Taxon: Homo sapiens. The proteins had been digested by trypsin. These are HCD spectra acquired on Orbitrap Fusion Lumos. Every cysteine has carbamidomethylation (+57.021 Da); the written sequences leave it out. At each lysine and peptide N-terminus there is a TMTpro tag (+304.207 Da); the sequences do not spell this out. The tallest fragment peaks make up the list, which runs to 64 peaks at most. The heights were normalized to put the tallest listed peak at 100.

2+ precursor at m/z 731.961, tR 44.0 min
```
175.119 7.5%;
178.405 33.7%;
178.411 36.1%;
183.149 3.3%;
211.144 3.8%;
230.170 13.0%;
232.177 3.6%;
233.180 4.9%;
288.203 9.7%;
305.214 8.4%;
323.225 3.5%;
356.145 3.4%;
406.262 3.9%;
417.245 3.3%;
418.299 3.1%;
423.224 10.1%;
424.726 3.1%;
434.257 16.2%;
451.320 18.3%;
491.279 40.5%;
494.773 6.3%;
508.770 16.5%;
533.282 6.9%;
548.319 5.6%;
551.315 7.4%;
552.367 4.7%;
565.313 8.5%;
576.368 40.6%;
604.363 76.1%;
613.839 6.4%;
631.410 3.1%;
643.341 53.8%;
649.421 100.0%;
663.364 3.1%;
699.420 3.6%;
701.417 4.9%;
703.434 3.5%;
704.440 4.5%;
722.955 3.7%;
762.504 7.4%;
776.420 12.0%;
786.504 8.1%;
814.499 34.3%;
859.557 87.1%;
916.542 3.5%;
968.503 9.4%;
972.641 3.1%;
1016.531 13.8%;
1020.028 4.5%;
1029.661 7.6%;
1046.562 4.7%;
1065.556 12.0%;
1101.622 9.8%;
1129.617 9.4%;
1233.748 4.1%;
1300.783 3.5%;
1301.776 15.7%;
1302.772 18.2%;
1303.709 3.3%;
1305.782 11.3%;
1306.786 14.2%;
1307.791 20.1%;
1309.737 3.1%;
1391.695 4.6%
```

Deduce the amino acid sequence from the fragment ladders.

Precursor m/z 731.961 at 2+ works out to 1461.907 Da neutral mass.

From the C-terminus, the y series, with water plus one proton (19.018) as its origin:
y1 451.320: +432.302 = K(+304.21)
y2 552.367: +101.047 = T
y3 649.421: +97.054 = P
y4 762.504: +113.083 = L/I
y5 859.557: +97.053 = P
y6 972.641: +113.084 = L/I
y7 1029.661: +57.020 = G
Difference between MH+ and the last y ion: 433.25 = E with the terminal +304.21

b ions: N-terminus first, starting mass one proton (1.007):
b1 434.257: +433.250 = E with the terminal +304.21
b2 491.279: +57.022 = G
b3 604.363: +113.084 = L/I
b4 701.417: +97.054 = P
b5 814.499: +113.082 = L/I
Difference between MH+ less water and the last b ion: 630.41 = an unread stretch

Answer: the peptide is EGIPLPTK, with calculated mass 1461.905 Da. The mass differences alone cannot distinguish L from I.

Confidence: high, 99%
Assignments:
ion	m/z
y1	451.320
y2	552.367
y3	649.421
y4	762.504
y5	859.557
y6	972.641
y7	1029.661
b1	434.257
b2	491.279
b3	604.363
b4	701.417
b5	814.499
y3-H2O	631.410
a1	406.262
a3	576.368
a5	786.504
parent-H2O++	722.955
internal IP-CO	183.149
internal IP	211.144
whole tag	305.214
Likely interfering peptide: RAPEEELPPLDPEEIR, charge 3, m/z 732.06; its peaks: y1 175.119, y2 288.203, y3 417.245, y5 643.341, y8 968.503, b6 1016.531, y9 1065.556, b7 1129.617